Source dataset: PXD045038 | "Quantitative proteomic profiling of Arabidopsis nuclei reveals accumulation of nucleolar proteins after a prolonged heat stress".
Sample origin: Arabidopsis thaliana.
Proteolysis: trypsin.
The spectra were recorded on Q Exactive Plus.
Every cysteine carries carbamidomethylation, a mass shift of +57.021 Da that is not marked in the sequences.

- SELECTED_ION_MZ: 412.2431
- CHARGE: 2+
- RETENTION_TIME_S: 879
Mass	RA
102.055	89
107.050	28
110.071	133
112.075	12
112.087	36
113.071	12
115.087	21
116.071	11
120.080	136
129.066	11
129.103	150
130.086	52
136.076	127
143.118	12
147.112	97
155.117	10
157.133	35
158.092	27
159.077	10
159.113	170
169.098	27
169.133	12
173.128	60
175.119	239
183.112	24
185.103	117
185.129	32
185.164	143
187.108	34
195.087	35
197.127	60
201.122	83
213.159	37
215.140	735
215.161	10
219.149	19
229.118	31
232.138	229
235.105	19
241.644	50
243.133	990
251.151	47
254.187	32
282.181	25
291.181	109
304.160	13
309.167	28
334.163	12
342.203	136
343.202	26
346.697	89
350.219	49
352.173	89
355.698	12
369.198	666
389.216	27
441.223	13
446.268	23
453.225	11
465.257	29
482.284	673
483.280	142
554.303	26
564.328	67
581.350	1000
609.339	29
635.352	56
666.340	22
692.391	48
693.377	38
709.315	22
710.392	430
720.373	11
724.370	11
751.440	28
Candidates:
  EVLIHGR, probability 30%
  IEVHGLR, probability 10%
  IVEHAVR, probability 5%
  something unlisted, probability 55%
Observed mass: 822.472 Da
Fragment assignments (top candidate): 102.06 [a1] | 110.07 [H immonium] | 112.09 [R-17 immonium] | 158.09 [y1-17] | 175.12 [y1] | 201.12 [a2] | 229.12 [b2] | 232.14 [y2] | 241.64 [y4^2] | 342.20 [b3] | 352.17 [y3-17] | 369.20 [y3] | 465.26 [y4-17] | 482.28 [y4]